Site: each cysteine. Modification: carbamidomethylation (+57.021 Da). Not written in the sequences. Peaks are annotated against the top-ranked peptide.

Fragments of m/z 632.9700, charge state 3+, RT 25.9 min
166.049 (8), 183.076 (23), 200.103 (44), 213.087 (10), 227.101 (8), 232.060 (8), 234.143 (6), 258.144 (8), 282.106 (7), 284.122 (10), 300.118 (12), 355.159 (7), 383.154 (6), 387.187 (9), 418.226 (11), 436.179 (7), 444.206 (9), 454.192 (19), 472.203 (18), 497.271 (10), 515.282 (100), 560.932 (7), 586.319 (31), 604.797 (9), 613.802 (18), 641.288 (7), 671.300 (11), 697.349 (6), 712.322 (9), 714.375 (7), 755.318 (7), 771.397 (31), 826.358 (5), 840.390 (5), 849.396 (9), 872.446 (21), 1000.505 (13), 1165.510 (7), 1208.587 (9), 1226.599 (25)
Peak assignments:
ion	m/z
y2+ +SK	234.143
y4+ +PS	418.226
y5+ +P	515.282
y5++	258.144
y6+ +A	586.319
y7+ +Q	714.375
y8+ +G	771.397
y9+ +T	872.446
y11+ +GA	1000.505
y13+ +PE	1226.599
y13++	613.802
y18++	849.396
b2+ +AQ	200.103
b7+	671.300
y5-H2O+	497.271
y7-NH3+	697.349
y13-H2O+	1208.587
y13-H2O++	604.797
y18-H2O++	840.390
b2-NH3+	183.076
b13-H2O+	1165.510
int(PD)	213.087
int(PE)	227.101
int(PDS-H2O)	282.106
int(PEG)	284.122
int(PDS)	300.118
int(APEG)	355.159
int(PDSTA)	472.203
What it could be:
- AQPDSTAPEGATGQAPPSSK (prob. 0.99)
Modified residues: none | Molecular formula: C78H125N23O32 | Monoisotopic mass: 1895.8861 Da | Explained intensity: 82% | From protein: CaM kinase-like vesicle-associated protein (CAMKV, Q8NCB2) | Taxon: Homo sapiens | Residues the ladder does not order: A1-Q2, P3-A7, P8-E9, G10-A11, P17-S18, S19-K20

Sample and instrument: Biological source: Homo sapiens. MS2 fragmentation method: HCD.